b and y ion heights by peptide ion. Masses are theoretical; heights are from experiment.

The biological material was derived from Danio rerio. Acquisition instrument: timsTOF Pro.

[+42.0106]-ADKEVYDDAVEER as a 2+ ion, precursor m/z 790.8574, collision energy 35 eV
304.162 5 y2
357.177 18 b3
433.204 12 y3
486.219 100 b4
532.273 23 y4
585.288 50 b5
603.310 31 y5
718.337 48 y6
748.351 11 b6
833.364 24 y7
863.378 4 b7
978.405 11 b8
996.427 43 y8
1095.495 17 y9
1224.538 9 y10
1277.553 5 b11
1352.633 4 y11

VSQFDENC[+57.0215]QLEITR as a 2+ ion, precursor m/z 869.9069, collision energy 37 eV
276.167 100 y2
315.166 26 b3
389.251 67 y3
462.235 47 b4
518.293 22 y4
577.262 46 b5
631.377 42 y5
706.304 9 b6
759.436 45 y6
820.347 10 b7
919.467 62 y7
980.378 36 b8
1033.510 18 y8
1162.552 18 y9
1221.521 29 b10
1277.579 31 y10
1350.563 39 b11
1424.647 17 y11

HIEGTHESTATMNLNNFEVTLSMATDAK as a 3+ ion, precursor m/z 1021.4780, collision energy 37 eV
362.171 12 y7++
434.225 47 y4
505.262 31 y5
582.768 28 b11++
636.302 56 y6
648.288 45 b12++
675.321 100 b6
705.309 60 b13++
713.848 57 y13++
723.334 27 y7
761.851 73 b14++
804.363 35 b7
818.873 77 b15++
827.411 12 y15++
836.418 15 y8
875.894 47 b16++
884.433 35 y16++
891.396 13 b8
937.466 15 y9
949.429 48 b17++
949.953 100 y17++
1013.950 37 b18++
1036.534 29 y10
1063.480 15 b10
1063.484 29 b19++
1130.035 16 y21++
1165.577 12 y11
1170.550 36 b21++
1194.557 60 y22++
1214.066 81 b22++
1313.610 61 y24++
1315.105 31 b24++
1423.142 13 b26++
1540.731 12 y14

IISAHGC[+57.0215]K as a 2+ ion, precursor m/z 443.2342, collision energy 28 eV
307.143 25 y2
314.207 34 b3
364.165 60 y3
501.224 60 y4
522.303 40 b5
572.261 43 y5
659.293 100 y6
772.377 78 y7

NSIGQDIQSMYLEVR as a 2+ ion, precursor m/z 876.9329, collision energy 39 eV
274.187 81 y2
315.166 100 b3
372.188 48 b4
403.230 38 y3
500.246 29 b5
516.314 63 y4
615.273 24 b6
679.377 46 y5
728.357 7 b7
810.418 8 y6
856.416 32 b8
897.450 78 y7
943.448 6 b9
1025.508 53 y8
1074.488 13 b10
1138.593 38 y9
1237.552 27 b11
1253.620 6 y10
1350.636 32 b12
1438.699 19 y12

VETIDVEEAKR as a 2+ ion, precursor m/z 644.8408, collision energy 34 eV
229.118 20 b2
303.214 12 y2
330.166 100 b3
374.251 17 y3
443.250 3 b4
503.294 24 y4
558.277 32 b5
632.336 44 y5
657.345 6 b6
731.405 44 y6
786.388 9 b7
846.432 32 y7
915.431 6 b8
959.516 42 y8
986.468 8 b9
1060.563 20 y9
1189.606 7 y10

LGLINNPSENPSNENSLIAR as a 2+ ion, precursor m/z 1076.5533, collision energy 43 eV
246.156 21 y2
284.197 74 b3
359.240 46 y3
397.281 46 b4
472.324 43 y4
511.324 61 b5
559.356 35 y5
625.367 100 b6
673.399 51 y6
802.442 28 y7
809.452 28 b8
916.485 39 y8
938.494 31 b9
1003.517 29 y9
1052.537 26 b10
1100.569 17 y10
1214.612 14 y11
1350.665 12 b13
1479.707 43 b14
1527.740 28 y14

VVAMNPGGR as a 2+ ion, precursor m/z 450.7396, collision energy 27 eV
270.181 34 b3
386.215 60 y4
500.258 84 y5
612.317 8 b6
631.298 65 y6
702.335 100 y7
801.404 24 y8

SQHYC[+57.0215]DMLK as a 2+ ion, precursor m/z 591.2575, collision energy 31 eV
260.197 41 y2
353.157 73 b3
391.237 100 y3
506.264 81 y4
516.220 58 b4
666.295 98 y5
676.251 17 b5
791.278 75 b6
829.358 59 y6
922.318 66 b7
966.417 83 y7

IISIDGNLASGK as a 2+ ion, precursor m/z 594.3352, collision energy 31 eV
204.134 89 y2
314.207 49 b3
362.203 100 y4
427.292 16 b4
475.287 42 y5
589.330 47 y6
646.352 18 y7
761.379 56 y8
874.463 67 y9
961.495 84 y10

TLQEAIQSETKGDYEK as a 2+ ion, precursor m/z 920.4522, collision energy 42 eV
276.155 65 y2
343.198 72 b3
439.219 89 y3
472.240 94 b4
543.277 98 b5
554.246 67 y4
611.267 100 y5
656.361 41 b6
739.362 74 y6
784.420 41 b7
840.410 50 y7
871.452 54 b8
969.452 83 y8
1056.484 76 y9
1184.543 54 y10
1297.627 43 y11
1368.664 19 y12

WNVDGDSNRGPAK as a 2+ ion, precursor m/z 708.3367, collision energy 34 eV
301.130 58 b2
315.203 37 y3
372.224 57 y4
400.198 46 b3
515.225 16 b4
528.325 30 y5
642.368 58 y6
729.400 100 y7
844.427 57 y8
901.449 51 y9
1016.476 45 y10
1115.544 13 y11
1229.587 26 y12